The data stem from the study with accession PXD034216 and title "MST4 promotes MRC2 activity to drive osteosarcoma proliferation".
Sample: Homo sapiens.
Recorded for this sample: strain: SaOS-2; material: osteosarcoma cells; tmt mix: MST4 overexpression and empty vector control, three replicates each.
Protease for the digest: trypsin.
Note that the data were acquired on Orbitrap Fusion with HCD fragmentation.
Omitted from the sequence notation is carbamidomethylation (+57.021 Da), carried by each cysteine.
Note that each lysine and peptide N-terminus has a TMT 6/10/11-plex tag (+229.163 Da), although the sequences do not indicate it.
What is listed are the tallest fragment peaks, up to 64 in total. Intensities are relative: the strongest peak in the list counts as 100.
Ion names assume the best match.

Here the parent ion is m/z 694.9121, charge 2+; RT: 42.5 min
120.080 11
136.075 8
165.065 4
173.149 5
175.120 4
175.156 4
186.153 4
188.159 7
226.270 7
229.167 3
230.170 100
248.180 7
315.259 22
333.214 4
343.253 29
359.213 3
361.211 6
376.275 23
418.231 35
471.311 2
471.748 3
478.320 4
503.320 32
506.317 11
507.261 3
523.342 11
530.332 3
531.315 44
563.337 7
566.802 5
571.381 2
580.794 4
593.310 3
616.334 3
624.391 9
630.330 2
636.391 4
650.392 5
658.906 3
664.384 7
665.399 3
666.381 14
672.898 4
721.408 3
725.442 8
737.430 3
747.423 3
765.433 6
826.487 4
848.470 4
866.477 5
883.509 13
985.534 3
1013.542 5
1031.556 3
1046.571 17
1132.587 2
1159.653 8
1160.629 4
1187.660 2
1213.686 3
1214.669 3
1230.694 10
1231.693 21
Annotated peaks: 376.275: y1, 523.342: y2, 624.391: y3, 725.442: y4, 826.487: y5, 883.509: y6, 1046.571: y7, 343.253: b1, 506.317: b2, 563.337: b3, 664.384: b4, 765.433: b5, 866.477: b6, 1013.542: b7, 747.423: b5-H2O, 848.470: b6-H2O, 315.259: a1, 478.320: a2, 636.391: a4, 120.080: immonium F, 136.075: immonium Y, 230.170: cleaved tag
First choice: LYGTTTFK
Reliability: 0.99
Precursor error: -1.5 ppm | Matched intensity: 51% | Cleavages seen: 7 of 7 | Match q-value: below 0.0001 | Organism: Homo sapiens | Order not shown by the fragments: none